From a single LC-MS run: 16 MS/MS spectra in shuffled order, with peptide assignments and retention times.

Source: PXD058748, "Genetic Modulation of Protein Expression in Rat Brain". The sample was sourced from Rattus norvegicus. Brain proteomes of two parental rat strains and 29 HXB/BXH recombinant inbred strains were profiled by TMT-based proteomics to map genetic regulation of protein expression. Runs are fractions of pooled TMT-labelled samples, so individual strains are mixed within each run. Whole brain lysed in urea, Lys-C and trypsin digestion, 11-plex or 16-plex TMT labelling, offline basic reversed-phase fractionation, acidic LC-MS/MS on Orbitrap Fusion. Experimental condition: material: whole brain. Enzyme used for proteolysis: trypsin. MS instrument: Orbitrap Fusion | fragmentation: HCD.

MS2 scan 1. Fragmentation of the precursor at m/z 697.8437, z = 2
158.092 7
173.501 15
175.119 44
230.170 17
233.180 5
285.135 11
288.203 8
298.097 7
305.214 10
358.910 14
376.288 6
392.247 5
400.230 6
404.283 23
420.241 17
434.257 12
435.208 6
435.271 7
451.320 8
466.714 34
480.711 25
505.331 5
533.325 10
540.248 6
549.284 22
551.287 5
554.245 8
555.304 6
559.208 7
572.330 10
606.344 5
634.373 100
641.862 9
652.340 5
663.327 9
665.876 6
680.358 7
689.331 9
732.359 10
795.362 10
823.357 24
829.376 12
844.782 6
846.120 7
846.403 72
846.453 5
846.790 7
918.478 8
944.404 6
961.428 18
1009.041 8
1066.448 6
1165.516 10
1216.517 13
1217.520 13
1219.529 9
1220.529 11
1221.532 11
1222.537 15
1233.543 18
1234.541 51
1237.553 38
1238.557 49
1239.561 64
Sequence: [TMTpro]-EDNC[Carbamidomethyl]HFLR (99%)
Annotation:
158.09,y1-NH3
175.12,y1
288.20,y2
305.21,whole tag
434.26,b1
435.27,y3
480.71,b5 2+
549.28,b2
554.25,b6 2+
555.30,y4-NH3
559.21,NC[Carbamidomethyl]HF internal
572.33,y4
663.33,b3
689.33,precursor-NH3 2+
732.36,y5
795.36,a4
823.36,b4
829.38,y6-NH3
846.40,y6
944.40,y7-NH3
961.43,y7
RT (min): 23.0

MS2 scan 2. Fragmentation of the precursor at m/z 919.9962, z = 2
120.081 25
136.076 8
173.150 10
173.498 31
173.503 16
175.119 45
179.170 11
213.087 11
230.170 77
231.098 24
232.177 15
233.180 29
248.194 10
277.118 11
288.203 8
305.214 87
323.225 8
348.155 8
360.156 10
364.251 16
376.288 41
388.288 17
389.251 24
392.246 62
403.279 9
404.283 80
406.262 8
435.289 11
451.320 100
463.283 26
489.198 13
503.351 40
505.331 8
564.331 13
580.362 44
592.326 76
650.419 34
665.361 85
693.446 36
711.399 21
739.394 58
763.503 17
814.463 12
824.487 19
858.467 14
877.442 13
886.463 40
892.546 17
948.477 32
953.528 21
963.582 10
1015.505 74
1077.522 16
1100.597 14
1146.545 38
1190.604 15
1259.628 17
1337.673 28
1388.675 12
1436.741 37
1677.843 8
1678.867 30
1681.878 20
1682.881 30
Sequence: [TMTpro]-SAEFFEMLEK[TMTpro] (99%)
Annotation:
120.08,imm. F
305.21,whole tag
348.16,AEF internal
364.25,a1
392.25,b1
435.29,a2
451.32,y1
463.28,b2
564.33,a3
580.36,y2
592.33,b3
693.45,y3
711.40,a4
739.39,b4
824.49,y4
858.47,a5
886.46,b5
953.53,y5
1015.51,b6
1100.60,y6
1146.55,b7
1259.63,b8
1388.68,b9
RT (min): 93.7

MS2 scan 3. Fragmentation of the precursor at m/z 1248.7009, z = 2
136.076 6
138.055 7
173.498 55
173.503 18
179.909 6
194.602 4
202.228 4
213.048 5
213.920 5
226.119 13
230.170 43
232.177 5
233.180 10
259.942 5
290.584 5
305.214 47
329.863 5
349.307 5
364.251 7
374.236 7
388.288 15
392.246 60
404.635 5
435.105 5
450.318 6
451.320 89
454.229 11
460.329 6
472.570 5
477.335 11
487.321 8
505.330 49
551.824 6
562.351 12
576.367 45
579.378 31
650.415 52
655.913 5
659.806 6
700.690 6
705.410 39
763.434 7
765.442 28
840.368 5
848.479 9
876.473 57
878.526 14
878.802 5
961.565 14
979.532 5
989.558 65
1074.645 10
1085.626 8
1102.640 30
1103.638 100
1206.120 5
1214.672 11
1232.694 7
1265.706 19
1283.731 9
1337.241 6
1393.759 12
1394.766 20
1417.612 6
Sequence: [TMTpro]-SLAEGNLLYQPQLDAQK[TMTpro] (99%)
Annotation:
136.08,imm. Y
226.12,QP internal
305.21,whole tag
364.25,a1
392.25,b1
451.32,y1
454.23,PQLD internal
477.34,a2
487.32,b2-H2O
505.33,b2
562.35,y2-NH3
576.37,b3
579.38,y2
650.42,y3
705.41,b4
765.44,y4
848.48,a6
876.47,b6
878.53,y5
961.57,a7
989.56,b7
1074.65,a8
1085.63,b8-NH3
1102.64,b8
1103.64,y7
1214.67,y8-NH3
1265.71,b9
1393.76,b10
1394.77,y9
RT (min): 81.1

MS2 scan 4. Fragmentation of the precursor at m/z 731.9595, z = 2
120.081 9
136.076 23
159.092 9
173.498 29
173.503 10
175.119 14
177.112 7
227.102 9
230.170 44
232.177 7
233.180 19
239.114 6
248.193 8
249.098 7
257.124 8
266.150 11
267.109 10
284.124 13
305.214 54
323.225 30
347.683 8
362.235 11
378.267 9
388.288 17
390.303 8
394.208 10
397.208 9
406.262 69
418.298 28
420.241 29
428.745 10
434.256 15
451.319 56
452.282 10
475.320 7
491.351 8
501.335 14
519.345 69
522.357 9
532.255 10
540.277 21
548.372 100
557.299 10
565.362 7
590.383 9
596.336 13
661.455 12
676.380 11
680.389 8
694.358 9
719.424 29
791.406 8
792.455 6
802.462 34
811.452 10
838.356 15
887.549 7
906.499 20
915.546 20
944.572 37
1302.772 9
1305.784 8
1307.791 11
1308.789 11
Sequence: [TMTpro]-TLPGELPK[TMTpro] (98%)
Annotation:
284.12,PGE internal
305.21,whole tag
378.27,a1
397.21,LPGE internal
406.26,b1
451.32,y1
491.35,a2
501.34,b2-H2O
519.35,b2
548.37,y2
661.46,y3
802.46,b5
887.55,a6
915.55,b6
944.57,y6
RT (min): 56.1

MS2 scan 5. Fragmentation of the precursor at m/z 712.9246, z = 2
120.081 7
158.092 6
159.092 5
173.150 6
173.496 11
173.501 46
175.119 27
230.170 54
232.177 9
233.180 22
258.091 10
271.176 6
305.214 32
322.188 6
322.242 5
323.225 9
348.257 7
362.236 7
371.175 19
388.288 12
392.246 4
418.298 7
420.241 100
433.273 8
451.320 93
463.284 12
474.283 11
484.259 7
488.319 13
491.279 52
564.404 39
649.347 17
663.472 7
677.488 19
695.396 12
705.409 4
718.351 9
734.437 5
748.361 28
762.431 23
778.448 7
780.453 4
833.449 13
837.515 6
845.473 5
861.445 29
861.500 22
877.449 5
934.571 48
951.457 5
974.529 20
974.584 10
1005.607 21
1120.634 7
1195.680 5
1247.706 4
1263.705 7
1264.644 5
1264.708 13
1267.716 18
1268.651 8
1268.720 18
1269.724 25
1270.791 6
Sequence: [TMTpro]-DAPC[Carbamidomethyl]LLK[TMTpro] (99%)
Annotation:
258.09,PC[Carbamidomethyl] internal
305.21,whole tag
371.18,PC[Carbamidomethyl]L internal
392.25,a1
420.24,b1
451.32,y1
463.28,a2
484.26,PC[Carbamidomethyl]LL internal
491.28,b2
564.40,y2
677.49,y3
748.36,b4
833.45,a5
837.52,y4
861.45,b5
934.57,y5
974.53,b6
1005.61,y6
RT (min): 52.2

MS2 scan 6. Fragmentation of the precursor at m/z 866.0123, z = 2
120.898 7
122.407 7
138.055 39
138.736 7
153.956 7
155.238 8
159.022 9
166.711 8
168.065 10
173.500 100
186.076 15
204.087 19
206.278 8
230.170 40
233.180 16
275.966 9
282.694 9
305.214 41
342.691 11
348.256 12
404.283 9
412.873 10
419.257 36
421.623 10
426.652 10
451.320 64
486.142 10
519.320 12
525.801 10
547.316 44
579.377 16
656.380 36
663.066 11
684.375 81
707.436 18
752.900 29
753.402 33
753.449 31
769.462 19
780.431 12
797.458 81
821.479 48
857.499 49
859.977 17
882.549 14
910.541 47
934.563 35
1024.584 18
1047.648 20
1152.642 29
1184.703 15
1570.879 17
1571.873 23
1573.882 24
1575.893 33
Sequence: [TMTpro]-NQHLINQQK[TMTpro] (99%)
Annotation:
305.21,whole tag
419.26,b1
451.32,y1
519.32,a2
547.32,b2
579.38,y2
656.38,a3
684.38,b3
707.44,y3
769.46,a4
780.43,b4-NH3
797.46,b4
821.48,y4
857.50,precursor-NH3 2+
882.55,a5
910.54,b5
934.56,y5
1024.58,b6
1047.65,y6
1152.64,b7
1184.70,y7
RT (min): 22.8

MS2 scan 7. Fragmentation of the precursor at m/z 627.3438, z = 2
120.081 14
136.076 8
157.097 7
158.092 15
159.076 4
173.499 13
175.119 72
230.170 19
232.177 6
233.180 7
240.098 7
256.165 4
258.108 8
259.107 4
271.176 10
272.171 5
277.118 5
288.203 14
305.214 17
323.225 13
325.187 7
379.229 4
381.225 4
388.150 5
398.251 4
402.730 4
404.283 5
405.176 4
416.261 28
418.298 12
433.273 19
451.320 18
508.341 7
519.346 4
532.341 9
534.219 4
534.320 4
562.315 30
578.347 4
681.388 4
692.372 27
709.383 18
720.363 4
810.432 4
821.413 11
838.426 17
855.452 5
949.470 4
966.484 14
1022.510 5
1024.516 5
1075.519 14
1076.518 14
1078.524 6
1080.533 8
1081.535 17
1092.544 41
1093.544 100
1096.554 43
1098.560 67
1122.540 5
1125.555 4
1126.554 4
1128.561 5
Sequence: [TMTpro]-QEFEQLR (99%)
Annotation:
120.08,imm. F
158.09,y1-NH3
175.12,y1
271.18,y2-NH3
288.20,y2
305.21,whole tag
398.25,y3-H2O
405.18,FEQ internal
416.26,y3
433.27,b1
534.22,EFEQ internal
534.32,a2
562.32,b2
681.39,a3
692.37,y5
709.38,b3
810.43,a4
821.41,y6
838.43,b4
966.48,b5
RT (min): 34.4

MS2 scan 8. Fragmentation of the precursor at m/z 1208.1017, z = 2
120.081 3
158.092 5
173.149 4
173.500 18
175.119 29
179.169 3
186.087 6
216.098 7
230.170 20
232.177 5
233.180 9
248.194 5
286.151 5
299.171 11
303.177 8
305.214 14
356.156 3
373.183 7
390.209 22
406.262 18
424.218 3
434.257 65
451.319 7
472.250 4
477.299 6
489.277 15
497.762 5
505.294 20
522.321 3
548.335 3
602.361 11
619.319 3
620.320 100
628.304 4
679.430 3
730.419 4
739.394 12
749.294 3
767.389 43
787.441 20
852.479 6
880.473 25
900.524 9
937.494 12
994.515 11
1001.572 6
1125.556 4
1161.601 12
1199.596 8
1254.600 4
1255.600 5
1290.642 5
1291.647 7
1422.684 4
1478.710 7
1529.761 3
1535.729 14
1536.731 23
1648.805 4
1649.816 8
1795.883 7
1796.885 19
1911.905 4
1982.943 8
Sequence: [TMTpro]-EADFLGGMEC[Carbamidomethyl]TLGQIVSQR (99%)
Annotation:
120.08,imm. F
158.09,y1-NH3
175.12,y1
186.09,GQ internal
216.10,SQ internal
286.15,y2-NH3
299.17,LGQ internal
303.18,y2
305.21,whole tag
373.18,y3-NH3
390.21,y3
406.26,a1
434.26,b1
472.25,y4-NH3
477.30,a2
489.28,y4
505.29,b2
602.36,y5
620.32,b3
730.42,y6
739.39,a4
767.39,b4
787.44,y7
852.48,a5
880.47,b5
900.52,y8
937.49,b6
994.52,b7
1001.57,y9
1125.56,b8
1161.60,y10
1199.60,precursor-NH3 2+
1254.60,b9
1255.60,b9 iso1
1290.64,y11
1291.65,y11 iso1
1478.71,y13
1535.73,y14
1536.73,y14 iso1
1648.81,y15
1795.88,y16
RT (min): 97.2

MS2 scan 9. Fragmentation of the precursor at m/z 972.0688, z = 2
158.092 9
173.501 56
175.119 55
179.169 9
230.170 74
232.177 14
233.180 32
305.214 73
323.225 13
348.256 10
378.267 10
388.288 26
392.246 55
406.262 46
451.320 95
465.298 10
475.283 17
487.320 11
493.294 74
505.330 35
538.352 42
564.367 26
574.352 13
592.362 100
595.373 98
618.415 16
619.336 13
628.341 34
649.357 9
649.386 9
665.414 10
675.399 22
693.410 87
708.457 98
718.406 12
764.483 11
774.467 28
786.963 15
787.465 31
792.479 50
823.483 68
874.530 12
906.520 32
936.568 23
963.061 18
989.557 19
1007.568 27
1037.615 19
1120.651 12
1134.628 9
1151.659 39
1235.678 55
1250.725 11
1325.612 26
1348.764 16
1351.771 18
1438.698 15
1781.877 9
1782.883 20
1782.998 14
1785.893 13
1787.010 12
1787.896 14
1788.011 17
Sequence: [TMTpro]-STVTVNTIDLGSK[TMTpro] (99%)
Annotation:
305.21,whole tag
392.25,b1
451.32,y1
465.30,a2
475.28,b2-H2O
493.29,b2
538.35,y2
564.37,a3
574.35,b3-H2O
592.36,b3
595.37,y3
665.41,a4
675.40,b4-H2O
693.41,b4
708.46,y4
764.48,a5
774.47,b5-H2O
792.48,b5
823.48,y5
906.52,b6
936.57,y6
963.06,precursor-H2O 2+
989.56,b7-H2O
1007.57,b7
1037.62,y7
1120.65,b8
1134.63,y8-NH3
1151.66,y8
1235.68,b9
1250.73,y9
1348.76,b10
1351.77,y10
RT (min): 63.3

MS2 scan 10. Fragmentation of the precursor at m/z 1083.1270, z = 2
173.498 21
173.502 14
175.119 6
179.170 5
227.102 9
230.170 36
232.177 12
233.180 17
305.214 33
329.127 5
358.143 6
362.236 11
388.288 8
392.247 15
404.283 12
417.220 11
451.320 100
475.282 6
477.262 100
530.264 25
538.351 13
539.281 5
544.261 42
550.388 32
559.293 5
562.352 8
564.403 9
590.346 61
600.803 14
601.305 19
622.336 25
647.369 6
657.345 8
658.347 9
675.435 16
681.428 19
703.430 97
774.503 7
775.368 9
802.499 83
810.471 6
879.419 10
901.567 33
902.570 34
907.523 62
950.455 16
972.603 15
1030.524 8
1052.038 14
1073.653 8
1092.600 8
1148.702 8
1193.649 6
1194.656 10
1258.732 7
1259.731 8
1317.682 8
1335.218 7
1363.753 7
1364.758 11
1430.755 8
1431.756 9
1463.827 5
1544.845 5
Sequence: [TMTpro]-GDILVVATGQPEMVK[TMTpro] (99%)
Annotation:
227.10,PE internal
305.21,whole tag
358.14,PEM internal
362.24,b1
451.32,y1
477.26,b2
550.39,y2
562.35,a3
590.35,b3
675.44,a4
681.43,y3
703.43,b4
774.50,a5
802.50,b5
810.47,y4
901.57,b6
902.57,b6 iso1
907.52,y5
972.60,b7
1073.65,b8
1092.60,y7
1193.65,y8
1258.73,b10
1259.73,b10 iso1
1363.75,y10
1364.76,y10 iso1
RT (min): 85.7

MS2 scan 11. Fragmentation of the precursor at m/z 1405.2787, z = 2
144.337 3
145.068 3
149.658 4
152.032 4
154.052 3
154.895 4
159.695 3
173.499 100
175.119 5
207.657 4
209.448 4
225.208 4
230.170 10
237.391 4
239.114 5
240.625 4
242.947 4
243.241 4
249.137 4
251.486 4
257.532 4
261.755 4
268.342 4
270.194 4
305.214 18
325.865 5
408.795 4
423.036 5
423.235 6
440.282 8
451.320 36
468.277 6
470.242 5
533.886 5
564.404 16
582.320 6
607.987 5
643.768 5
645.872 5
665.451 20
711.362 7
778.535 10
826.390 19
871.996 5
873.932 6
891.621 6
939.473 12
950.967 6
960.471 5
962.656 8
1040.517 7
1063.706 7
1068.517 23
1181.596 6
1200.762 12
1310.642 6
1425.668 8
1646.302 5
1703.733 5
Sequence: [TMTpro]-YNEDLELEDAIHTAILTLK[TMTpro] (99%)
Annotation:
239.11,HT internal
305.21,whole tag
423.24,AIHT internal
440.28,a1
451.32,y1
468.28,b1
564.40,y2
582.32,b2
665.45,y3
711.36,b3
778.54,y4
826.39,b4
873.93,b12 2+
891.62,y5
939.47,b5
950.97,b14-H2O 2+
962.66,y6
1040.52,a6
1063.71,y7
1068.52,b6
1181.60,b7
1200.76,y8
1310.64,b8
1425.67,b9
RT (min): 100.3

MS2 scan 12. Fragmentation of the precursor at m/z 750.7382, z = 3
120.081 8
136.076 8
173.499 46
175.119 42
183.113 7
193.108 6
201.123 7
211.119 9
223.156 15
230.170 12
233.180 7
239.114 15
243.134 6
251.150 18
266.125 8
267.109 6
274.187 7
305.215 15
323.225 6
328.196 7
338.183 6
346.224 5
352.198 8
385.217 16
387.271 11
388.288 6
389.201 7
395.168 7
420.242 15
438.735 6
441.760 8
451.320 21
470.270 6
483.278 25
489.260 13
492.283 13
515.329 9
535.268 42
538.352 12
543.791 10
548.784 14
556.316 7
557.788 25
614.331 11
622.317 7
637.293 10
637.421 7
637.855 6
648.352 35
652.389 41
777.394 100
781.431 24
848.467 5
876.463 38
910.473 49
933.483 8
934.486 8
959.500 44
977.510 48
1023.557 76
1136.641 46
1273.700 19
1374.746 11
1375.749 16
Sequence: [TMTpro]-DDLEVTHLIEEHQLVR (99%)
Annotation:
175.12,y1
183.11,VT-H2O internal
201.12,VT internal
211.12,TH-CO internal
223.16,HL-CO internal
239.11,TH internal
243.13,LE internal
251.15,HL internal
266.13,HQ internal
267.11,EH internal
274.19,y2
305.22,whole tag
338.18,VTH internal
352.20,THL internal
387.27,y3
395.17,EHQ internal
420.24,b1
515.33,y4
535.27,b2
548.78,b7-H2O 2+
557.79,b7 2+
614.33,b8 2+
648.35,b3
652.39,y5
777.39,b4
781.43,y6
848.47,a5
876.46,b5
910.47,y7
959.50,b6-H2O
977.51,b6
1023.56,y8
1136.64,y9
1273.70,y10
1374.75,y11
1375.75,y11 iso1
RT (min): 77.7

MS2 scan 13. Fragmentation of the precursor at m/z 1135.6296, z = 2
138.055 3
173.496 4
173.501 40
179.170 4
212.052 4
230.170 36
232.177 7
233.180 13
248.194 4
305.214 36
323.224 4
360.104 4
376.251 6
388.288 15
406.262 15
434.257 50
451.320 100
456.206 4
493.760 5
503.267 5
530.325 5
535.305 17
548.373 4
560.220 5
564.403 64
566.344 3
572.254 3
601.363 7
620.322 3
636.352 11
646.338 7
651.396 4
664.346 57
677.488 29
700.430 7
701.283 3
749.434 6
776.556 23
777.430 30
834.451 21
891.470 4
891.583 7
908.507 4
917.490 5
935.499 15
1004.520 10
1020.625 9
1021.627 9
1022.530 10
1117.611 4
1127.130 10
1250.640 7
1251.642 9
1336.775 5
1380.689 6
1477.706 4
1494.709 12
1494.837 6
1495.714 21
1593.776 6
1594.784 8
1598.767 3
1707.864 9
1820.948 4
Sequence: [TMTpro]-ETELGTSLDEDVILK[TMTpro] (99%)
Annotation:
305.21,whole tag
360.10,DED internal
406.26,a1
434.26,b1
451.32,y1
535.31,b2
564.40,y2
636.35,a3
646.34,b3-H2O
664.35,b3
677.49,y3
749.43,a4
776.56,y4
777.43,b4
834.45,b5
891.58,y5
917.49,b6-H2O
935.50,b6
1004.52,b7-H2O
1020.63,y6
1021.63,y6 iso1
1022.53,b7
1117.61,b8-H2O
1127.13,precursor-NH3 2+
1250.64,b9
1251.64,b9 iso1
1494.71,b11
1495.71,b11 iso1
1593.78,b12
1594.78,b12 iso1
RT (min): 88.3

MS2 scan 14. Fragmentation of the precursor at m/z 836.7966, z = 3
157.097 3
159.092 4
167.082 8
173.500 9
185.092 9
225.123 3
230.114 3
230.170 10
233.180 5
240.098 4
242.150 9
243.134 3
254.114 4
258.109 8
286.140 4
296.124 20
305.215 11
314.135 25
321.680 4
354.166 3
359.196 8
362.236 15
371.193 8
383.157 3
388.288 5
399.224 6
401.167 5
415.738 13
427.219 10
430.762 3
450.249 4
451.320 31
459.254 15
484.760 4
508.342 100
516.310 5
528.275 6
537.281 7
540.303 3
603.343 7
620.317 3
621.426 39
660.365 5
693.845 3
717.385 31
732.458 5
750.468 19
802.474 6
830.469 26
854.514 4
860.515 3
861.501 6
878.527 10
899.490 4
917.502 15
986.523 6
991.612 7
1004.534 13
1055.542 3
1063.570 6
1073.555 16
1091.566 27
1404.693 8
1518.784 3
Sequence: [TMTpro]-GPGSGGLSSSPSEILQELGK[TMTpro] (99%)
Annotation:
157.10,SP-CO internal
167.08,SP-H2O internal
185.09,SP internal
225.12,EI-H2O internal
230.11,QE-CO internal
240.10,QE-H2O internal
242.15,LQ internal
243.13,EI internal
258.11,QE internal
296.12,PSE-H2O internal
305.22,whole tag
314.14,PSE internal
362.24,b1
371.19,LQE internal
401.17,SPSE internal
427.22,PSEI internal
430.76,y5-H2O 2+
451.32,y1
508.34,y2
516.31,b3
540.30,PSEIL internal
603.34,b4
621.43,y3
660.37,b5
717.39,b6
732.46,y4-H2O
750.47,y4
802.47,a7
830.47,b7
860.52,y5-H2O
861.50,y5-NH3
878.53,y5
899.49,b8-H2O
917.50,b8
986.52,b9-H2O
991.61,y6
1004.53,b9
1063.57,a10
1073.56,b10-H2O
1091.57,b10
1404.69,b13
RT (min): 93.4

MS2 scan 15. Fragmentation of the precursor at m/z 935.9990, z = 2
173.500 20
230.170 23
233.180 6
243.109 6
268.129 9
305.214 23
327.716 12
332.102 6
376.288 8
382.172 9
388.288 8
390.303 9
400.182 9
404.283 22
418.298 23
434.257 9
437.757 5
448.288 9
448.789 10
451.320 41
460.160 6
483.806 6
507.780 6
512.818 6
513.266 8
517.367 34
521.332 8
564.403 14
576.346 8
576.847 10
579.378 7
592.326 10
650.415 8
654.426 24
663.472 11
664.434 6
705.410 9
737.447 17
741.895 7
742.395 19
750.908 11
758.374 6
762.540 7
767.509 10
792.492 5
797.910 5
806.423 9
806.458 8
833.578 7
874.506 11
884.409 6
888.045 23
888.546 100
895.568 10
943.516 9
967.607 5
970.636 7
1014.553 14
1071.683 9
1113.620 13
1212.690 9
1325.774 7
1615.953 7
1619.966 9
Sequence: [Acetyl]-AATNLENQLHSAQK[TMTpro] (99%)
Annotation:
268.13,b3-H2O
305.21,whole tag
382.17,b4-H2O
400.18,b4
451.32,y1
513.27,b5
579.38,y2
650.42,y3
737.45,y4
874.51,y5
884.41,b8
RT (min): 49.9

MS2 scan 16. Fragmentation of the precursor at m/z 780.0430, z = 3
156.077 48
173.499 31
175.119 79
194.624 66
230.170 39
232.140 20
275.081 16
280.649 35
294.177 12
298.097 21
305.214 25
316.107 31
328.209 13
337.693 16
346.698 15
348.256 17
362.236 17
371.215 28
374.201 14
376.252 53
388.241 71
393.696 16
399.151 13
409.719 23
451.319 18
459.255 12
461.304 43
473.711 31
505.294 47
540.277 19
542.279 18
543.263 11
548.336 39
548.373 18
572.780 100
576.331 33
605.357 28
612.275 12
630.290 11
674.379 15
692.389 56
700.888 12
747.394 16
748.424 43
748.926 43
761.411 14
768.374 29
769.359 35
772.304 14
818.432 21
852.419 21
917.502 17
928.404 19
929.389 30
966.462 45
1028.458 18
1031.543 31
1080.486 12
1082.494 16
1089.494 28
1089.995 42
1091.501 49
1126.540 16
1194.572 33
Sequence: [TMTpro]-GVSGSC[Carbamidomethyl]NIDVVC[Carbamidomethyl]PEGDGRR (99%)
Annotation:
175.12,y1
194.62,y3 2+
275.08,C[Carbamidomethyl]N internal
280.65,y5 2+
305.21,whole tag
362.24,b1
371.22,y3-NH3
388.24,y3
393.70,y7 2+
399.15,PEGD internal
461.30,b2
473.71,y8 2+
542.28,y5-H2O
543.26,y5-NH3
548.34,b3
572.78,y10 2+
605.36,b4
612.28,PEGDGR internal
630.29,y11 2+
674.38,b5-H2O
692.39,b5
768.37,y7-H2O
769.36,y7-NH3
852.42,b6
928.40,y8-H2O
929.39,y8-NH3
966.46,b7
1028.46,y9-NH3
1126.54,y10-H2O
1194.57,b9
RT (min): 34.8